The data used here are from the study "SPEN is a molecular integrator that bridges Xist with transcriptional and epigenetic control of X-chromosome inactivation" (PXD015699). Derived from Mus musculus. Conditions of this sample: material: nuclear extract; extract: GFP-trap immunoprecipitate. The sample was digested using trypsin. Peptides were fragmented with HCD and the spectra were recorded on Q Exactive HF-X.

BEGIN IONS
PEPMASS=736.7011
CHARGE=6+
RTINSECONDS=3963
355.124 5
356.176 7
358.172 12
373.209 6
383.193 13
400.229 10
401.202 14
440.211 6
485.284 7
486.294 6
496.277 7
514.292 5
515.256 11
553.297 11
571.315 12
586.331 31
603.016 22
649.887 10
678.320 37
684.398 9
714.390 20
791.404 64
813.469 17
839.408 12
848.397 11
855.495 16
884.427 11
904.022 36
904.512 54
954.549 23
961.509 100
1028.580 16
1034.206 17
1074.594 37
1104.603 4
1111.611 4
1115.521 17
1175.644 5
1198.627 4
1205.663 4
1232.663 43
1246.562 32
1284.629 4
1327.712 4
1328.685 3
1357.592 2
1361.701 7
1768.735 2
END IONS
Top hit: TQQVEQDMFAHPYQYELDHFTPPQSVLQRPKPQLYR
Certainty: 0.60
Neutral mass: 4414.163 Da
Fragment assignments:
b3: 358.172
b4-NH3: 440.211
y15^3: 603.016
y10^2: 649.887
y14^2: 855.495
y15^2: 904.022
y16^2: 954.549
y25^3: 1034.206